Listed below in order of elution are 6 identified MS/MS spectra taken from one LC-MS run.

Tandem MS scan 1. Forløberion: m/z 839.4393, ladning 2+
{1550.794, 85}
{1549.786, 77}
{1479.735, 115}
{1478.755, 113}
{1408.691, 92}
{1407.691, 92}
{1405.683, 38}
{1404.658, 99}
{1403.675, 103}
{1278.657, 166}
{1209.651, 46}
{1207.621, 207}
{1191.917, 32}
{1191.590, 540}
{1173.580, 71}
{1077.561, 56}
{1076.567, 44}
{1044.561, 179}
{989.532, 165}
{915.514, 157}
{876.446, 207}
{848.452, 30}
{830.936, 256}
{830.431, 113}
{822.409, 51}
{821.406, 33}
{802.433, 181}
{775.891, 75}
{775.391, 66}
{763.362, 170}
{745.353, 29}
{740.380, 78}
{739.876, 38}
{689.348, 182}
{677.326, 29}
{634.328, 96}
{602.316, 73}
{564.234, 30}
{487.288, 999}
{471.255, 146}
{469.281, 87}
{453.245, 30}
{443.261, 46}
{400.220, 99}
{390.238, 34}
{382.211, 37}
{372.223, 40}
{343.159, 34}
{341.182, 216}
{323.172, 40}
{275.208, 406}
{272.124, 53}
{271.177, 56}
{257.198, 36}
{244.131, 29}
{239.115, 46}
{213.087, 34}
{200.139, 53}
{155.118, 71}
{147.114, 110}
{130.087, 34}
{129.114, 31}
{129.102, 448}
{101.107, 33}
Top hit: KAAEAYEILSDPDKK - 0.99
Chemical formula: C74H120N18O26
Ion assignments:
{1550.794, 85} [y14+i]
{1549.786, 77} [y14]
{1479.735, 115} [?]
{1478.755, 113} [y13]
{1408.691, 92} [y12+i]
{1407.691, 92} [y12]
{1405.683, 38} [?]
{1404.658, 99} [?]
{1403.675, 103} [b13]
{1278.657, 166} [y11]
{1209.651, 46} [?]
{1207.621, 207} [y10]
{1191.917, 32} [?]
{1191.590, 540} [b11]
{1173.580, 71} [b11-H2O]
{1077.561, 56} [?]
{1076.567, 44} [b10]
{1044.561, 179} [y9]
{989.532, 165} [b9]
{915.514, 157} [y8]
{876.446, 207} [b8]
{848.452, 30} [a8]
{830.936, 256} [parent-NH3^2]
{830.431, 113} [parent-H2O^2]
{822.409, 51} [?]
{821.406, 33} [?]
{802.433, 181} [y7]
{775.891, 75} [y14^2+i]
{775.391, 66} [y14^2]
{763.362, 170} [b7]
{745.353, 29} [b7-H2O]
{740.380, 78} [?]
{739.876, 38} [y13^2]
{689.348, 182} [y6]
{677.326, 29} [?]
{634.328, 96} [b6]
{602.316, 73} [y5]
{564.234, 30} [?]
{487.288, 999} [y4]
{471.255, 146} [b5]
{469.281, 87} [y4-H2O]
{453.245, 30} [b5-H2O]
{443.261, 46} [a5]
{400.220, 99} [b4]
{390.238, 34} [y3]
{382.211, 37} [b4-H2O]
{372.223, 40} [y3-H2O]
{343.159, 34} [int(AAEA)]
{341.182, 216} [int(PDK)]
{323.172, 40} [?]
{275.208, 406} [y2]
{272.124, 53} [int(AAE)]
{271.177, 56} [b3]
{257.198, 36} [y2-H2O]
{244.131, 29} [int(DK)]
{239.115, 46} [?]
{213.087, 34} [int(DP)]
{200.139, 53} [b2]
{155.118, 71} [?]
{147.114, 110} [y1]
{130.087, 34} [y1-NH3]
{129.114, 31} [?]
{129.102, 448} [y1-H2O]
{101.107, 33} [a1]

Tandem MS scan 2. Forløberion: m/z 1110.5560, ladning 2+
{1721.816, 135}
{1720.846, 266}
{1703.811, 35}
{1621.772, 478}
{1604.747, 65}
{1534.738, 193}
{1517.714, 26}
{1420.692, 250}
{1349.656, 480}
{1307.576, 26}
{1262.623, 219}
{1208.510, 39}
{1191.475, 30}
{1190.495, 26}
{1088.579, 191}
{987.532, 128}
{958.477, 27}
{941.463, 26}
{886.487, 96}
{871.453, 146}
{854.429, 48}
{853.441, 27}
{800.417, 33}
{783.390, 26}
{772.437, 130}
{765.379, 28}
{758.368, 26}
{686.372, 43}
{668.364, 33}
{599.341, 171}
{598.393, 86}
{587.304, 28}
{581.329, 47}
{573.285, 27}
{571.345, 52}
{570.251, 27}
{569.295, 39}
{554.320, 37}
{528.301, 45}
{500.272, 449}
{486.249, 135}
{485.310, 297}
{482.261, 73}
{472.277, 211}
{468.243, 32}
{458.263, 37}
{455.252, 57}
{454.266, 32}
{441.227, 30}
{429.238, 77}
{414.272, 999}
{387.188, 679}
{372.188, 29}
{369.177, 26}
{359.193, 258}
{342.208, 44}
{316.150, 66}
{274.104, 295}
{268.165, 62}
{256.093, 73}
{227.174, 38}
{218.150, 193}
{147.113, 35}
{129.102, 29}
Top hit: ASDLIVSNASC[+71.0371]TTNC[+71.0371]LAPVAK - 0.90
Ion assignments:
{1721.816, 135} [?]
{1720.846, 266} [y16]
{1703.811, 35} [y16-NH3]
{1621.772, 478} [y15]
{1604.747, 65} [y15-NH3]
{1534.738, 193} [y14]
{1517.714, 26} [y14-NH3]
{1420.692, 250} [y13]
{1349.656, 480} [y12]
{1307.576, 26} [?]
{1262.623, 219} [y11]
{1208.510, 39} [?]
{1191.475, 30} [?]
{1190.495, 26} [?]
{1088.579, 191} [y10]
{987.532, 128} [y9]
{958.477, 27} [b10]
{941.463, 26} [b10-NH3]
{886.487, 96} [y8]
{871.453, 146} [b9]
{854.429, 48} [b9-NH3]
{853.441, 27} [b9-H2O]
{800.417, 33} [b8]
{783.390, 26} [b8-NH3]
{772.437, 130} [y7]
{765.379, 28} [?]
{758.368, 26} [?]
{686.372, 43} [b7]
{668.364, 33} [b7-H2O]
{599.341, 171} [b6]
{598.393, 86} [y6]
{587.304, 28} [?]
{581.329, 47} [b6-H2O]
{573.285, 27} [?]
{571.345, 52} [a6]
{570.251, 27} [?]
{569.295, 39} [?]
{554.320, 37} [?]
{528.301, 45} [?]
{500.272, 449} [b5]
{486.249, 135} [?]
{485.310, 297} [y5]
{482.261, 73} [b5-H2O]
{472.277, 211} [a5]
{468.243, 32} [?]
{458.263, 37} [?]
{455.252, 57} [?]
{454.266, 32} [?]
{441.227, 30} [?]
{429.238, 77} [?]
{414.272, 999} [y4]
{387.188, 679} [b4]
{372.188, 29} [int(VSNA)]
{369.177, 26} [b4-H2O]
{359.193, 258} [a4]
{342.208, 44} [?]
{316.150, 66} [int(SDL)]
{274.104, 295} [b3]
{268.165, 62} [int(APV)]
{256.093, 73} [b3-H2O]
{227.174, 38} [int(LI)]
{218.150, 193} [y2]
{147.113, 35} [y1]
{129.102, 29} [y1-H2O]

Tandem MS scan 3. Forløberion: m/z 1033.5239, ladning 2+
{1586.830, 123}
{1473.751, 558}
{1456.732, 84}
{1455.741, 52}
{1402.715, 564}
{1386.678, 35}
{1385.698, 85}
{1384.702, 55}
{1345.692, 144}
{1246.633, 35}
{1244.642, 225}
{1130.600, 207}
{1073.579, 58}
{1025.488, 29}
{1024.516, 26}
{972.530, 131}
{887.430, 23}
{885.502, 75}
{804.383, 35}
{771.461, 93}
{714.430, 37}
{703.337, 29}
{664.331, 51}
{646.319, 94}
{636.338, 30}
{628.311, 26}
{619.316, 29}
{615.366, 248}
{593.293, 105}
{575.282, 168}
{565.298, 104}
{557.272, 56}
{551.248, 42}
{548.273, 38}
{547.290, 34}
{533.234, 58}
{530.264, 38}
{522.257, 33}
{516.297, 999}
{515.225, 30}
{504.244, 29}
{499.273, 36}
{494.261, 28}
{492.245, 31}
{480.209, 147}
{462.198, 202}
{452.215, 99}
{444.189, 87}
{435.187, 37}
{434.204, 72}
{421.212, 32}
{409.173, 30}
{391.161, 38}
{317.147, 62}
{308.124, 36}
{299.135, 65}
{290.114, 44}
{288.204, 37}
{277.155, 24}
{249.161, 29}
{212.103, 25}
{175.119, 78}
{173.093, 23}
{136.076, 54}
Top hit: ATGSYIAGTNGTSNGVVPMLR - 0.99
Chemical formula: C87H144N26O30S
Ion assignments:
{1586.830, 123} [y16]
{1473.751, 558} [y15]
{1456.732, 84} [y15-NH3]
{1455.741, 52} [y15-H2O]
{1402.715, 564} [y14]
{1386.678, 35} [?]
{1385.698, 85} [y14-NH3]
{1384.702, 55} [y14-H2O]
{1345.692, 144} [y13]
{1246.633, 35} [?]
{1244.642, 225} [y12]
{1130.600, 207} [y11]
{1073.579, 58} [y10]
{1025.488, 29} [?]
{1024.516, 26} [parent-H2O^2]
{972.530, 131} [y9]
{887.430, 23} [?]
{885.502, 75} [y8]
{804.383, 35} [b9-H2O]
{771.461, 93} [y7]
{714.430, 37} [y6]
{703.337, 29} [b8-H2O]
{664.331, 51} [b7]
{646.319, 94} [b7-H2O]
{636.338, 30} [a7]
{628.311, 26} [?]
{619.316, 29} [?]
{615.366, 248} [y5]
{593.293, 105} [b6]
{575.282, 168} [b6-H2O]
{565.298, 104} [a6]
{557.272, 56} [?]
{551.248, 42} [?]
{548.273, 38} [?]
{547.290, 34} [?]
{533.234, 58} [?]
{530.264, 38} [?]
{522.257, 33} [?]
{516.297, 999} [y4]
{515.225, 30} [?]
{504.244, 29} [?]
{499.273, 36} [y4-NH3]
{494.261, 28} [?]
{492.245, 31} [?]
{480.209, 147} [b5]
{462.198, 202} [b5-H2O]
{452.215, 99} [a5]
{444.189, 87} [?]
{435.187, 37} [?]
{434.204, 72} [?]
{421.212, 32} [int(GSYI)]
{409.173, 30} [int(TGSY)]
{391.161, 38} [?]
{317.147, 62} [b4]
{308.124, 36} [int(GSY)]
{299.135, 65} [b4-H2O]
{290.114, 44} [int(GSY-H2O)]
{288.204, 37} [y2]
{277.155, 24} [int(YI)]
{249.161, 29} [int(YI-CO)]
{212.103, 25} [b3-H2O]
{175.119, 78} [y1]
{173.093, 23} [b2]
{136.076, 54} [imm. Y]

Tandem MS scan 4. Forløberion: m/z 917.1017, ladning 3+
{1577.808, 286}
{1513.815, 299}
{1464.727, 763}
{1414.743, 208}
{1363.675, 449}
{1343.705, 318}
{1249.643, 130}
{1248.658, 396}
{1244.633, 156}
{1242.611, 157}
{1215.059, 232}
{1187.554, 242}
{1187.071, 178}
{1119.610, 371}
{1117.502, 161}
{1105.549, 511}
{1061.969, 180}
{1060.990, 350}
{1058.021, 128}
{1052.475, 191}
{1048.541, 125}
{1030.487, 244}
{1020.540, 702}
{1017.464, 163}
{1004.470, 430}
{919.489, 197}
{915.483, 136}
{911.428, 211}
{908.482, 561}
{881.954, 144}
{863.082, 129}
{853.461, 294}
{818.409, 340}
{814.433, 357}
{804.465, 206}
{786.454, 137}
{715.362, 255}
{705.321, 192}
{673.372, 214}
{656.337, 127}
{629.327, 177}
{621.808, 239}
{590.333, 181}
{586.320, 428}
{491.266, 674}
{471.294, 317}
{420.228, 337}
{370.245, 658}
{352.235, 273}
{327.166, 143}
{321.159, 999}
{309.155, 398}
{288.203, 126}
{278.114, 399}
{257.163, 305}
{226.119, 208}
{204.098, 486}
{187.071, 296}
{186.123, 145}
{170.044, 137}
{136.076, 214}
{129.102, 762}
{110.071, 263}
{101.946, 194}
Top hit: YNVEENHIDFVFHGGSGSTLEEIR - 0.90
Chemical formula: C121H177N33O41
Ion assignments:
{1577.808, 286} [?]
{1513.815, 299} [?]
{1464.727, 763} [?]
{1414.743, 208} [?]
{1363.675, 449} [?]
{1343.705, 318} [?]
{1249.643, 130} [?]
{1248.658, 396} [?]
{1244.633, 156} [?]
{1242.611, 157} [y12]
{1215.059, 232} [?]
{1187.554, 242} [?]
{1187.071, 178} [y21^2]
{1119.610, 371} [?]
{1117.502, 161} [?]
{1105.549, 511} [y11]
{1061.969, 180} [?]
{1060.990, 350} [?]
{1058.021, 128} [y19^2]
{1052.475, 191} [?]
{1048.541, 125} [y10]
{1030.487, 244} [?]
{1020.540, 702} [?]
{1017.464, 163} [?]
{1004.470, 430} [?]
{919.489, 197} [?]
{915.483, 136} [?]
{911.428, 211} [parent-NH3^3]
{908.482, 561} [?]
{881.954, 144} [?]
{863.082, 129} [?]
{853.461, 294} [?]
{818.409, 340} [y15^2]
{814.433, 357} [?]
{804.465, 206} [?]
{786.454, 137} [?]
{715.362, 255} [?]
{705.321, 192} [?]
{673.372, 214} [?]
{656.337, 127} [?]
{629.327, 177} [?]
{621.808, 239} [y12^2]
{590.333, 181} [?]
{586.320, 428} [?]
{491.266, 674} [?]
{471.294, 317} [?]
{420.228, 337} [?]
{370.245, 658} [?]
{352.235, 273} [?]
{327.166, 143} [?]
{321.159, 999} [?]
{309.155, 398} [?]
{288.203, 126} [y2]
{278.114, 399} [b2]
{257.163, 305} [?]
{226.119, 208} [?]
{204.098, 486} [?]
{187.071, 296} [?]
{186.123, 145} [?]
{170.044, 137} [?]
{136.076, 214} [imm. Y]
{129.102, 762} [?]
{110.071, 263} [imm. H]
{101.946, 194} [?]

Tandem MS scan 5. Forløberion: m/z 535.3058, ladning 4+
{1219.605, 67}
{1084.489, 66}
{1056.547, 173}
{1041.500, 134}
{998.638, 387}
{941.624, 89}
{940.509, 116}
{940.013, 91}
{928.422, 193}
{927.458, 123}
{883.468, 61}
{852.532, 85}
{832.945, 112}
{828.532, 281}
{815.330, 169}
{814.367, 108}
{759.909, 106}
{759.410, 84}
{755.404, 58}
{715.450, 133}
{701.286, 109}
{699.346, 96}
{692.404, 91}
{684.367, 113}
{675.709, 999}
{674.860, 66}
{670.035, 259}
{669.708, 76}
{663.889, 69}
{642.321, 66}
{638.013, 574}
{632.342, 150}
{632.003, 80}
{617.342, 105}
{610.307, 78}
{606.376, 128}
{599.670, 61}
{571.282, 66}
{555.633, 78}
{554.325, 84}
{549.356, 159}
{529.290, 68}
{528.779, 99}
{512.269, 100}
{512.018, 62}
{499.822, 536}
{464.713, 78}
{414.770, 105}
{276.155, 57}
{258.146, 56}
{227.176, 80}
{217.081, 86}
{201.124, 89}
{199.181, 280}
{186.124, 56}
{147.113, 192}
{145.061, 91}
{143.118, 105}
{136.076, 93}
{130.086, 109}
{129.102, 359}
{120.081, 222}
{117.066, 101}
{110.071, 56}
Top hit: ILDRGEAGDNVGILLRGIEK - 0.99
Chemical formula: C92H160N28O30
Ion assignments:
{1219.605, 67} [?]
{1084.489, 66} [?]
{1056.547, 173} [?]
{1041.500, 134} [b10]
{998.638, 387} [y9]
{941.624, 89} [y8]
{940.509, 116} [?]
{940.013, 91} [?]
{928.422, 193} [?]
{927.458, 123} [b9]
{883.468, 61} [?]
{852.532, 85} [?]
{832.945, 112} [?]
{828.532, 281} [y7]
{815.330, 169} [?]
{814.367, 108} [?]
{759.909, 106} [b15-H2O^2]
{759.410, 84} [?]
{755.404, 58} [b7]
{715.450, 133} [y6]
{701.286, 109} [?]
{699.346, 96} [?]
{692.404, 91} [y13^2]
{684.367, 113} [b6]
{675.709, 999} [y19^3]
{674.860, 66} [?]
{670.035, 259} [?]
{669.708, 76} [?]
{663.889, 69} [y12^2]
{642.321, 66} [?]
{638.013, 574} [y18^3]
{632.342, 150} [?]
{632.003, 80} [?]
{617.342, 105} [?]
{610.307, 78} [?]
{606.376, 128} [y11^2]
{599.670, 61} [y17^3]
{571.282, 66} [?]
{555.633, 78} [?]
{554.325, 84} [?]
{549.356, 159} [y10^2]
{529.290, 68} [?]
{528.779, 99} [?]
{512.269, 100} [?]
{512.018, 62} [?]
{499.822, 536} [y9^2]
{464.713, 78} [?]
{414.770, 105} [y7^2]
{276.155, 57} [y2]
{258.146, 56} [y2-H2O]
{227.176, 80} [b2]
{217.081, 86} [?]
{201.124, 89} [?]
{199.181, 280} [a2]
{186.124, 56} [?]
{147.113, 192} [y1]
{145.061, 91} [?]
{143.118, 105} [?]
{136.076, 93} [?]
{130.086, 109} [y1-NH3]
{129.102, 359} [y1-H2O]
{120.081, 222} [?]
{117.066, 101} [?]
{110.071, 56} [?]

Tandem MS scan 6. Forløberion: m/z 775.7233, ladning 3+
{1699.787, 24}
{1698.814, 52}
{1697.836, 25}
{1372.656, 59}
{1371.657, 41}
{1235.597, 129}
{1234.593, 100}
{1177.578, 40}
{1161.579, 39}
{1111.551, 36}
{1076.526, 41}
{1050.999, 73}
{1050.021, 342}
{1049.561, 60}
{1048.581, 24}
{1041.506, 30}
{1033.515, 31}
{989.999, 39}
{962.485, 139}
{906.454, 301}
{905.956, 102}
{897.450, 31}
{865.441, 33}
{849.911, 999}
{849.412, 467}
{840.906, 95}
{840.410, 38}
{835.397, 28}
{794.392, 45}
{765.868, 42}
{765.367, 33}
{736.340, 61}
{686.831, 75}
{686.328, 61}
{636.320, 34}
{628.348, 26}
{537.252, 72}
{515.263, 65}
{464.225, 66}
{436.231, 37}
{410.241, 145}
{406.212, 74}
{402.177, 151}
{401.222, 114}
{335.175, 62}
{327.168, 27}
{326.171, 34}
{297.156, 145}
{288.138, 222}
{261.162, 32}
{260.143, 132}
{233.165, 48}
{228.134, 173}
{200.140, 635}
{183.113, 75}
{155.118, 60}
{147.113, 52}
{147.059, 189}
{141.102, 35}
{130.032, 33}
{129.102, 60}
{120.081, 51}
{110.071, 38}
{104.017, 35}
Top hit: NIC[+71.0371]LIPASAHGTNPASAVMAGMK - 0.90
Ion assignments:
{1699.787, 24} [?]
{1698.814, 52} [?]
{1697.836, 25} [y18]
{1372.656, 59} [y14+i]
{1371.657, 41} [y14]
{1235.597, 129} [y13+i]
{1234.593, 100} [y13]
{1177.578, 40} [y12]
{1161.579, 39} [?]
{1111.551, 36} [?]
{1076.526, 41} [y11]
{1050.999, 73} [?]
{1050.021, 342} [?]
{1049.561, 60} [?]
{1048.581, 24} [?]
{1041.506, 30} [?]
{1033.515, 31} [?]
{989.999, 39} [?]
{962.485, 139} [y10]
{906.454, 301} [?]
{905.956, 102} [y19^2]
{897.450, 31} [y19-NH3^2]
{865.441, 33} [y9]
{849.911, 999} [?]
{849.412, 467} [y18^2]
{840.906, 95} [y18-NH3^2]
{840.410, 38} [y18-H2O^2]
{835.397, 28} [?]
{794.392, 45} [y8]
{765.868, 42} [y16^2+i]
{765.367, 33} [y16^2]
{736.340, 61} [?]
{686.831, 75} [y14^2+i]
{686.328, 61} [y14^2]
{636.320, 34} [y6]
{628.348, 26} [b5]
{537.252, 72} [y5]
{515.263, 65} [b4]
{464.225, 66} [int(PASAH)]
{436.231, 37} [?]
{410.241, 145} [?]
{406.212, 74} [y4]
{402.177, 151} [b3]
{401.222, 114} [int(IC[+71.0371]L)]
{335.175, 62} [y3]
{327.168, 27} [int(PASA)]
{326.171, 34} [?]
{297.156, 145} [?]
{288.138, 222} [int(IC[+71.0371])]
{261.162, 32} [?]
{260.143, 132} [y2-H2O]
{233.165, 48} [?]
{228.134, 173} [b2]
{200.140, 635} [a2]
{183.113, 75} [?]
{155.118, 60} [?]
{147.113, 52} [y1]
{147.059, 189} [?]
{141.102, 35} [?]
{130.032, 33} [?]
{129.102, 60} [y1-H2O]
{120.081, 51} [?]
{110.071, 38} [imm. H]
{104.017, 35} [?]

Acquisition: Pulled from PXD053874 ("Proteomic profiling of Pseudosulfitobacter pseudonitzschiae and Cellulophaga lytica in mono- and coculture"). Organisms in this study: Cellulophaga lytica and Pseudosulfitobacter pseudonitzschiae. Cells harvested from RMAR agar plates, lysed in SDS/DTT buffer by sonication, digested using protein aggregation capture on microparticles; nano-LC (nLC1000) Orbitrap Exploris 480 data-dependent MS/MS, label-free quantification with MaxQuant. Experimental condition: material: cells from agar colonies; medium: RMAR agar (1.2% agar). The protein sample was treated with trypsin for digestion. Fragmentation by HCD; spectra measured on Orbitrap Exploris 480.